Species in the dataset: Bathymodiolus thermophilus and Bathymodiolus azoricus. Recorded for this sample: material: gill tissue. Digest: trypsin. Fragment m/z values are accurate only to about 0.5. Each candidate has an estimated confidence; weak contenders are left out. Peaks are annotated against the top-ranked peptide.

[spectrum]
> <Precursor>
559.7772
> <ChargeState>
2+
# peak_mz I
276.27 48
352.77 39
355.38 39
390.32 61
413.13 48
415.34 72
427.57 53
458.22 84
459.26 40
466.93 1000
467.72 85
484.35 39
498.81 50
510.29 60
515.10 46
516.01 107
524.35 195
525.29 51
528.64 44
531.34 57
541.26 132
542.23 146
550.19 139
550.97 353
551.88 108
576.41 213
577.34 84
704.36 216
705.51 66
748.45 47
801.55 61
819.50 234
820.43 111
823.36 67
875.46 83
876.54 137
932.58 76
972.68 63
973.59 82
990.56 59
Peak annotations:
mz,ion
276.27,y2
390.32,y3
576.41,y4
704.36,y5
352.77,y5²⁺
819.50,y6
932.58,y7
466.93,y7²⁺
524.35,y8²⁺
415.34,b4
972.68,b8
801.55,y6-H2O
550.97,precursor-H2O²⁺
577.34,y4+i
705.51,y5+i
820.43,y6+i
Call: ADIDKWNEK [0.99]
Modifications: none
Monoisotopic mass: 1117.5404 Da
Precursor mass error: -0.5 ppm
Bonds covered: 8 of 8
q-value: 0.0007
Precursor neutral mass: 1117.540 Da